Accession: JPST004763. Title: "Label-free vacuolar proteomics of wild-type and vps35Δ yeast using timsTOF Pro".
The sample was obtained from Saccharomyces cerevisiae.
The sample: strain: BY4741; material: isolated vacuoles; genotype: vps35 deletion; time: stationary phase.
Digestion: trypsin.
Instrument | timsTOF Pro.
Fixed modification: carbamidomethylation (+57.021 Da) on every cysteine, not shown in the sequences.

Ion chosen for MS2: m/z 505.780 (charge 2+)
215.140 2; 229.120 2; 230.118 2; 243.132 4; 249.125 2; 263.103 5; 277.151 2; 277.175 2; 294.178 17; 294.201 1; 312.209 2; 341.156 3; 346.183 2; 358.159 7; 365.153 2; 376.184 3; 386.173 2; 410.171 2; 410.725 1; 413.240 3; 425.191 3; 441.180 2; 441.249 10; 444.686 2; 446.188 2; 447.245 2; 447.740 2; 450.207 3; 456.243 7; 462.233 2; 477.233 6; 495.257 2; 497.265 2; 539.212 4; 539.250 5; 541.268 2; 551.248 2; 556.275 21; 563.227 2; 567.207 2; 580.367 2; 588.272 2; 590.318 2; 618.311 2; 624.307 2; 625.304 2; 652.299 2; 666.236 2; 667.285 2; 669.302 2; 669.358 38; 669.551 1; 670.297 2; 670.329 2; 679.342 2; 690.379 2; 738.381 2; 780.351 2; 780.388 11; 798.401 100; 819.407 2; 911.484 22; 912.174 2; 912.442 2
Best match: VLEIDFFK
Confidence: almost certain, 99%
Not ruled out: n/a
Monoisotopic mass: 1009.5484 Da | Intensity explained: 73% | Backbone bonds with an ion: 6 of 7 | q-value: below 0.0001 | Observed mass: 1009.545 Da
Annotated peaks: 294.178 y2 | 441.249 y3 | 556.275 y4 | 669.358 y5 | 798.401 y6 | 911.484 y7 | 456.243 y7++ | 277.151 y2-NH3 | 539.250 y4-NH3 | 780.388 y6-H2O | 447.245 y7-H2O++ | 497.265 p-NH3++ | 215.140 LE-CO internal | 243.132 LE internal | 263.103 DF internal | 358.159 EID internal | 376.184 IDF internal | 410.171 DFF internal